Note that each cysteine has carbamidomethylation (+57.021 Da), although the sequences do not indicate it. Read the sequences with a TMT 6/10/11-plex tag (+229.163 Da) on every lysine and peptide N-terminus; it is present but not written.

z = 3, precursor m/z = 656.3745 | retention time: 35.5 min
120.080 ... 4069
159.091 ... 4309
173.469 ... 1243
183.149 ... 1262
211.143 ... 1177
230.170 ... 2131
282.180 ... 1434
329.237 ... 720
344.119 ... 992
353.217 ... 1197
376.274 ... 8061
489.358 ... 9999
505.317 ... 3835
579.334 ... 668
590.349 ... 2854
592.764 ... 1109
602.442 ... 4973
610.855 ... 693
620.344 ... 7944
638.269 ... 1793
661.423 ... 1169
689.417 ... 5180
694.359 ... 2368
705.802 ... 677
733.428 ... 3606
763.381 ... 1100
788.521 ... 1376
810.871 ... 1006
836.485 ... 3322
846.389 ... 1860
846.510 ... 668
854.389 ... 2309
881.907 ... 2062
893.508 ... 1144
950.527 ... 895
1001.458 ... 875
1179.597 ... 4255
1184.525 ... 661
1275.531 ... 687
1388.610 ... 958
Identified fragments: y_1+ +K = 376.274, y_2+ +L = 489.358, y_3+ +L = 602.442, y_4+ +W = 788.521, b_1+ +V = 329.237, b_3+ +FN = 590.349, b_4+ +V = 689.417, b_5+ +F = 836.485, b_6+ +G = 893.508, b_7+ +G = 950.527, b_9+ +ND = 1179.597, a_4+ = 661.423, internal GGND = 344.119, immonium F = 120.080, immonium W = 159.091, intact tag = 230.170
What it could be:
- VFNVFGGNDWLLK: 99%
PTMs: only the fixed ones | Molecular formula: C89[13C]8H145N19[15N]2O22 | Intensity explained: 57% | Cleavages seen: 10 of 12 | Taxon: Chaetomium thermophilum | Observed mass: 1966.102 Da

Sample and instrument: The analysed material came from Thermochaetoides thermophila. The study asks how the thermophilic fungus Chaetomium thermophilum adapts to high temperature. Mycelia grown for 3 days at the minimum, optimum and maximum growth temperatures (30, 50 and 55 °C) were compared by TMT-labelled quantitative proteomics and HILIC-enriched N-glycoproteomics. The proteins had been digested by trypsin. Spectra from Q Exactive Plus, fragmentation method HCD.